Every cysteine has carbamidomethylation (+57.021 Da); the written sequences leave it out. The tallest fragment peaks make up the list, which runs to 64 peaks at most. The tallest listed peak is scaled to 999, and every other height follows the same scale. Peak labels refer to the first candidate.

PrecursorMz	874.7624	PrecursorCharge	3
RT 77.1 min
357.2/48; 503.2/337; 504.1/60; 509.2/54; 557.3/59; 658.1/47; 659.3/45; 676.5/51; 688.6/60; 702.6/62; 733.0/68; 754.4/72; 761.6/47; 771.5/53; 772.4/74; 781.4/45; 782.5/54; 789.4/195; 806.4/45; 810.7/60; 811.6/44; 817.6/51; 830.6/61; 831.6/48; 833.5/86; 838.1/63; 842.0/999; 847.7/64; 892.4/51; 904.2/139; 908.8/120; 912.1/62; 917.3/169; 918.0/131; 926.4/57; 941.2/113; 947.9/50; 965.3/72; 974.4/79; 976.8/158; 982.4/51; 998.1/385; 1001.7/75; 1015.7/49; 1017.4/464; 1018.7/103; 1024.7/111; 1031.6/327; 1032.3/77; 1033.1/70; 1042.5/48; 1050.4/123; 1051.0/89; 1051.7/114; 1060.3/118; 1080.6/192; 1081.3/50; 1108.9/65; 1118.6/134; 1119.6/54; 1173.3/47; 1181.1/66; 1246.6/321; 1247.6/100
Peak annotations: 1017.4: y9, 789.4: b7, 917.3: y16^2, 904.2: b8, 1118.6: y10, 908.8: y16-H2O^2 or y16-NH3^2, 1060.3: y19^2, 1024.7: y18^2, 1051.0: y19-H2O^2, 557.3: y5, 1119.6: y10 iso1, 357.2: y3, 658.1: b6-H2O
Ranking:
#1 CEN(deam)VATLDPINFETPEAYISLPK (prob. 90%)
Modifications: deamidation on N3
Bonds covered: 8 of 22

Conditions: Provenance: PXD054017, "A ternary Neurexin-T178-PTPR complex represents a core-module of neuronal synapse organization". Species in the dataset: Mus musculus and Rattus norvegicus. Sample details: material: brain membrane fraction; treatment: affinity purification with anti-NRX1-3; method: Orbitrap Elite, CID top10. Cleaved with trypsin. Fragmentation = CID. Fragments were measured at unit resolution, so match them within 0.5 m/z.